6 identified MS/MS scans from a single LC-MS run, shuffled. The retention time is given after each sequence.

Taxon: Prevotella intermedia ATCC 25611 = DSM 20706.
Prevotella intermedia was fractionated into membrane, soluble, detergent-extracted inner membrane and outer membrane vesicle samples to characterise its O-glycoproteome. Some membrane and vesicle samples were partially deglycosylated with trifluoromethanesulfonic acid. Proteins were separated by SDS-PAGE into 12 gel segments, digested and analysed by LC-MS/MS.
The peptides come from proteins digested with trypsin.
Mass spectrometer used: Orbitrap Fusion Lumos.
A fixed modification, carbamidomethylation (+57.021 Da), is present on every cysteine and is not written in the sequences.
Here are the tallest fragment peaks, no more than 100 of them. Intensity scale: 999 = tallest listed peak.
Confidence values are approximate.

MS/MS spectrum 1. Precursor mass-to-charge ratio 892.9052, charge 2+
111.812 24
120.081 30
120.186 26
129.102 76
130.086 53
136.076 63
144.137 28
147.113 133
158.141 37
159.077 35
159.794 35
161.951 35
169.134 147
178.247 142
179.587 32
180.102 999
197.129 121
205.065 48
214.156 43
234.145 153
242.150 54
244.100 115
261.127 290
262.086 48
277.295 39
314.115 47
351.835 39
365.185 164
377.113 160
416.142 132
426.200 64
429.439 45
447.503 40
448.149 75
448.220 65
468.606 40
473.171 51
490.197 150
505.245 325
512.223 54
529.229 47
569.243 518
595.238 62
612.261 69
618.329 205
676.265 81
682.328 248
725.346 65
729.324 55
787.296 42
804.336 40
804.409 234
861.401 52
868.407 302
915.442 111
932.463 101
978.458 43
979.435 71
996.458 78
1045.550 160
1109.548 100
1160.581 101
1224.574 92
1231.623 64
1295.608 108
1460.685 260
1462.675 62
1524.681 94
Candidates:
  LM(ox)NDADLQWLGM(ox)MSK, 0.95
Fragment annotation: 129.102 [y1-H2O] | 130.086 [y1-NH3] | 147.113 [y1] | 197.129 [b2-CH4SO] | 234.145 [y2] | 261.127 [b2] | 365.185 [y3] | 377.113 [M(ox)ND internal] | 416.142 [NDAD internal] | 426.200 [b4-CH4SO] | 448.149 [M(ox)NDA internal] | 448.220 [y4-CH4SO] | 473.171 [b4-NH3] | 490.197 [b4] | 505.245 [y5-CH4SO] | 512.223 [y4] | 569.243 [y5] | 612.261 [b6-CH4SO] | 618.329 [y6-CH4SO] | 676.265 [b6] | 682.328 [y6] | 725.346 [b7-CH4SO] | 804.409 [y7-CH4SO] | 868.407 [y7] | 932.463 [y8-CH4SO] | 978.458 [y8-H2O] | 979.435 [y8-NH3] | 996.458 [y8] | 1045.550 [y9-CH4SO] | 1109.548 [y9] | 1160.581 [y10-CH4SO] | 1224.574 [y10] | 1295.608 [y11] | 1460.685 [y13-CH4SO] | 1524.681 [y13]
tR = 45.0 min

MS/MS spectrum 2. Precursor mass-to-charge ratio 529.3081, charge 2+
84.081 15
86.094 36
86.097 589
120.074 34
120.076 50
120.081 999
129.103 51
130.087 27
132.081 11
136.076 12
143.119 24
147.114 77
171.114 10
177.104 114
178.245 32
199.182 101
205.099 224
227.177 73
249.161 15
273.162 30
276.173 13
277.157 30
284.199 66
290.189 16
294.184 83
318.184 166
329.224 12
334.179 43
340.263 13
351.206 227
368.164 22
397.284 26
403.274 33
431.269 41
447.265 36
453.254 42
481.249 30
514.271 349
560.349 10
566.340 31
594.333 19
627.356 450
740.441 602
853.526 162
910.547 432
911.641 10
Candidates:
  FGIILYGFK, 0.99
Fragment annotation: 84.081 [imm(K-NH3)] | 86.097 [imm(L/I)] | 120.081 [imm(F)] | 129.103 [y1-H2O] | 130.087 [y1-NH3] | 136.076 [imm(Y)] | 143.119 [GI-CO internal] | 147.114 [y1] | 171.114 [GI internal] | 177.104 [a2] | 199.182 [II-CO internal] | 205.099 [b2] | 227.177 [II internal] | 276.173 [y2-H2O] | 277.157 [y2-NH3] | 284.199 [GII internal] | 290.189 [a3] | 294.184 [y2] | 318.184 [b3] | 334.179 [y3-NH3] | 340.263 [IIL internal] | 351.206 [y3] | 368.164 [YGF internal] | 397.284 [GIIL internal] | 403.274 [a4] | 431.269 [b4] | 447.265 [y8-NH3²⁺] | 481.249 [LYGF internal] | 514.271 [y4] | 627.356 [y5] | 740.441 [y6] | 853.526 [y7] | 910.547 [y8]
tR = 48.0 min

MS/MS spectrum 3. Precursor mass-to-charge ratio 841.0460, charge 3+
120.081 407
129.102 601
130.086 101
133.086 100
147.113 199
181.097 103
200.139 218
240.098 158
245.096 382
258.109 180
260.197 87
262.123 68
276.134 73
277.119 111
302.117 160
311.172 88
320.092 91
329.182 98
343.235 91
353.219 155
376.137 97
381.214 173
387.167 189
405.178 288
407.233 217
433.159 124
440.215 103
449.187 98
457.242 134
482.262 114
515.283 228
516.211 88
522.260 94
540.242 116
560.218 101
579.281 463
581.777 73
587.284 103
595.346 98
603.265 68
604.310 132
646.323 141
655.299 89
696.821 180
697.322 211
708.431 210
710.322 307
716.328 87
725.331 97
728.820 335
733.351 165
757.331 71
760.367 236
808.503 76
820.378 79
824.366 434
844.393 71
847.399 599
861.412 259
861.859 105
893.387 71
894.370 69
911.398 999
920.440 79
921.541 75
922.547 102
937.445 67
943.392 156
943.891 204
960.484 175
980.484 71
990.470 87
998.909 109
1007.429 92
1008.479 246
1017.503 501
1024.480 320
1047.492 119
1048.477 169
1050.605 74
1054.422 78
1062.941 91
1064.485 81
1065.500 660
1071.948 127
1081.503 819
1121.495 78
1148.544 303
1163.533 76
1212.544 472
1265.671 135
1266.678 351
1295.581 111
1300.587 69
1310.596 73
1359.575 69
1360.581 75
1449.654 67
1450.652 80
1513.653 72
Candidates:
  AKEQFEQFGPM(ox)MGLSNMGDM(ox)IK, 0.99
Fragment annotation: 120.081 [imm(F)] | 129.102 [y1-H2O] | 130.086 [y1-NH3] | 147.113 [y1] | 200.139 [b2] | 240.098 [EQ-H2O internal] | 245.096 [PM(ox) internal] | 258.109 [EQ internal] | 260.197 [y2] | 276.134 [QF internal] | 277.119 [FE internal] | 302.117 [GPM(ox) internal] | 311.172 [b3-H2O] | 320.092 [GDM(ox) internal] | 329.182 [b3] | 343.235 [y3-CH4SO] | 376.137 [PM(ox)M internal] | 387.167 [EQF-H2O internal] | 405.178 [EQF internal] | 407.233 [y3] | 433.159 [GPM(ox)M internal] | 440.215 [b4-NH3] | 449.187 [FGPM(ox) internal] | 457.242 [b4] | 515.283 [y5-CH4SO] | 522.260 [y4] | 579.281 [y5] | 581.777 [b10²⁺] | 587.284 [b5-NH3] | 604.310 [b5] | 646.323 [y6-CH4SO] | 655.299 [b11²⁺] | 696.821 [y13-CH4SO²⁺] | 697.322 [y13-CH4SO²⁺ isotope] | 710.322 [y6] | 716.328 [b6-NH3] | 725.331 [y14-CH4SO²⁺] | 728.820 [y13²⁺] | 733.351 [b6] | 757.331 [y14²⁺] | 760.367 [y7-CH4SO] | 824.366 [y7] | 847.399 [y8-CH4SO] | 861.412 [b7] | 893.387 [y8-H2O] | 894.370 [y8-NH3] | 911.398 [y8] | 960.484 [y9-CH4SO] | 980.484 [a8] | 990.470 [b8-H2O] | 1008.479 [b8] | 1017.503 [y10-CH4SO] | 1024.480 [y9] | 1047.492 [b9-H2O] | 1048.477 [b9-NH3] | 1064.485 [y10-NH3] | 1065.500 [b9] | 1081.503 [y10] | 1148.544 [y11-CH4SO] | 1212.544 [y11] | 1295.581 [y12-CH4SO] | 1359.575 [y12] | 1360.581 [y12 isotope] | 1449.654 [y14-CH4SO] | 1450.652 [y14-CH4SO isotope] | 1513.653 [y14]
tR = 40.2 min

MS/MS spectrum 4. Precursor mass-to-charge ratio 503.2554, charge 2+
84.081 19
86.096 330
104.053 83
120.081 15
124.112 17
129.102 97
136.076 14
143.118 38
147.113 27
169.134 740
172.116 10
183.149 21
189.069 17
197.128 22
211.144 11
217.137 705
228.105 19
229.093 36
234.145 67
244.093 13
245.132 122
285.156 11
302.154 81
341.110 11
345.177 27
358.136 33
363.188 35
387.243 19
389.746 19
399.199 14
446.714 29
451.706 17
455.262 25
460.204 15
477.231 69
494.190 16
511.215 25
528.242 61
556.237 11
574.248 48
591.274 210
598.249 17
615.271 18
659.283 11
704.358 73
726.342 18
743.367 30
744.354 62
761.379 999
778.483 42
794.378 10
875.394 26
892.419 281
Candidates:
  LMGINNESK, 0.99
Fragment annotation: 84.081 [imm(K-NH3)] | 86.096 [imm(L/I)] | 104.053 [imm(M)] | 129.102 [y1-H2O] | 147.113 [y1] | 189.069 [MG internal] | 217.137 [a2] | 229.093 [NN internal] | 234.145 [y2] | 244.093 [NE internal] | 245.132 [b2] | 285.156 [GIN internal] | 302.154 [b3] | 345.177 [y3-H2O] | 358.136 [NNE internal] | 363.188 [y3] | 399.199 [GINN internal] | 446.714 [y8²⁺] | 460.204 [y4-NH3] | 477.231 [y4] | 574.248 [y5-NH3] | 591.274 [y5] | 704.358 [y6] | 743.367 [y7-H2O] | 744.354 [y7-NH3] | 761.379 [y7] | 875.394 [y8-NH3] | 892.419 [y8]
tR = 24.8 min

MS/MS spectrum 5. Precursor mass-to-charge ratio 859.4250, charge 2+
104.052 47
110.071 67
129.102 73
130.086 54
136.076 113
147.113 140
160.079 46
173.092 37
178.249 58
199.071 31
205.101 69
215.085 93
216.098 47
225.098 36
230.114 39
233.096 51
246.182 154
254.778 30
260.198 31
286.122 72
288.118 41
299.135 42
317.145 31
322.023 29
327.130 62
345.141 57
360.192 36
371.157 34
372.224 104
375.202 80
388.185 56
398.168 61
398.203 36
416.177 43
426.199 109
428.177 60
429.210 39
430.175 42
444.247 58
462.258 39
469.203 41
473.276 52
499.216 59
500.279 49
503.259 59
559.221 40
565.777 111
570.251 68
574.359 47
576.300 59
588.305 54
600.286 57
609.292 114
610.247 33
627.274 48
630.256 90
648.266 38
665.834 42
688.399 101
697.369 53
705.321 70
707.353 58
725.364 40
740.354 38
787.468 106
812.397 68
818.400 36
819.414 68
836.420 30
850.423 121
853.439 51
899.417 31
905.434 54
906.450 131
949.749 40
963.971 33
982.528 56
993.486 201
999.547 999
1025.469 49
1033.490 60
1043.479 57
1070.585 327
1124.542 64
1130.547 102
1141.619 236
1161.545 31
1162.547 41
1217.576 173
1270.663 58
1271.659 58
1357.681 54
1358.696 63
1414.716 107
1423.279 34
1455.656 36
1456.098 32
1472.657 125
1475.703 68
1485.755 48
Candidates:
  MTAGSEAAPDVNNSLIK, 0.99
Fragment annotation: 104.052 [imm(M)] | 129.102 [y1-H2O] | 130.086 [y1-NH3] | 147.113 [y1] | 173.092 [TA internal] | 205.101 [a2] | 215.085 [b2-H2O] | 216.098 [AGS internal] | 230.114 [TAG internal] | 233.096 [b2] | 260.198 [y2] | 286.122 [b3-H2O] | 288.118 [SEA internal] | 317.145 [TAGS internal] | 345.141 [AGSE internal] | 426.199 [PDVN internal] | 429.210 [NNSL internal] | 430.175 [b5-H2O] | 500.279 [y9²⁺] | 559.221 [b6-H2O] | 574.359 [y5] | 627.274 [PDVNNS internal] | 630.256 [b7-H2O] | 648.266 [b7] | 688.399 [y6] | 787.468 [y7] | 850.423 [prec-H2O²⁺] | 982.528 [y9-NH3] | 999.547 [y9] | 1070.585 [y10] | 1141.619 [y11] | 1270.663 [y12] | 1271.659 [y12 isotope] | 1414.716 [y14] | 1485.755 [y15]
Likely also present: QISNLQQSISDAEQR, charge 2, m/z 858.93; its peaks: 503.259 [y4] | 705.321 [y6] | 818.400 [y7] | 905.434 [y8] | 1033.490 [y9] | 1161.545 [y10] | 1475.703 [y13]
tR = 33.0 min

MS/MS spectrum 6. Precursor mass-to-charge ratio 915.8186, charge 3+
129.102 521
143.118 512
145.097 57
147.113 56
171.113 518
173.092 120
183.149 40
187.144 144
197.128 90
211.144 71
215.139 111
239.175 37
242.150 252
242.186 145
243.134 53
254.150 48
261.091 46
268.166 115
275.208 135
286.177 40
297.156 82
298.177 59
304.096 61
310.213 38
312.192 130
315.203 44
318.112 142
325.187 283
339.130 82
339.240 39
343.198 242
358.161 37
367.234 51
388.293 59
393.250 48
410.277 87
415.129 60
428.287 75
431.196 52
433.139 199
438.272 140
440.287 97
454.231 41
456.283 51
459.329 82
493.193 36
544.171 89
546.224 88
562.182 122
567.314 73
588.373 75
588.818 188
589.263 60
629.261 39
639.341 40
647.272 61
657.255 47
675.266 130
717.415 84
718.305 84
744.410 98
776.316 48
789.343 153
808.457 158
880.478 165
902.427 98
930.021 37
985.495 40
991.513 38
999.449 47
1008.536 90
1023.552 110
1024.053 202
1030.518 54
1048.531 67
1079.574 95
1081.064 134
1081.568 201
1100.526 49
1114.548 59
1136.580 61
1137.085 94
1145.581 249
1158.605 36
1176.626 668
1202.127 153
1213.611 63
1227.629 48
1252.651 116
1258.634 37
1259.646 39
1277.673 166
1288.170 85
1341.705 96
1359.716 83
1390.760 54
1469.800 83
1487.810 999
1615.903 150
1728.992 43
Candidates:
  GLATLEDGMEIKPLTPAQYEEALKK, 0.99
Fragment annotation: 129.102 [y1-H2O] | 143.118 [a2] | 145.097 [AT-CO internal] | 147.113 [y1] | 171.113 [b2] | 173.092 [AT internal] | 183.149 [PL-CO internal] | 187.144 [TL-CO internal] | 197.128 [TL-H2O internal] | 211.144 [PL internal] | 215.139 [TL internal] | 242.150 [b3] | 242.186 [IK internal] | 243.134 [LE internal] | 261.091 [ME internal] | 275.208 [y2] | 286.177 [y5-NH3²⁺] | 297.156 [PAQ internal] | 304.096 [DGM internal] | 312.192 [PLT internal] | 315.203 [a4] | 318.112 [GME internal] | 325.187 [b4-H2O] | 339.240 [IKP internal] | 343.198 [b4] | 358.161 [LED internal] | 388.293 [y3] | 428.287 [a5] | 431.196 [GMEI internal] | 433.139 [EDGM internal] | 438.272 [b5-H2O] | 440.287 [KPLT internal] | 456.283 [b5] | 459.329 [y4] | 493.193 [YEEA internal] | 567.314 [b6-H2O] | 588.373 [y5] | 588.818 [y10²⁺] | 589.263 [PAQYE internal] | 639.341 [y11²⁺] | 717.415 [y6] | 718.305 [PAQYEE internal] | 744.410 [y13²⁺] | 808.457 [y14²⁺] | 880.478 [y7] | 991.513 [y8-NH3] | 999.449 [b10-H2O] | 1008.536 [y8] | 1023.552 [y18²⁺] | 1024.053 [y18²⁺ isotope] | 1079.574 [y9] | 1081.064 [y19²⁺] | 1081.568 [y19²⁺ isotope] | 1136.580 [y20-H2O²⁺] | 1137.085 [y20-H2O²⁺ isotope] | 1145.581 [y20²⁺] | 1176.626 [y10] | 1202.127 [y21²⁺] | 1252.651 [y22²⁺] | 1258.634 [b12] | 1259.646 [b12 isotope] | 1277.673 [y11] | 1288.170 [y23²⁺] | 1390.760 [y12] | 1469.800 [y13-H2O] | 1487.810 [y13] | 1615.903 [y14] | 1728.992 [y15]
tR = 42.9 min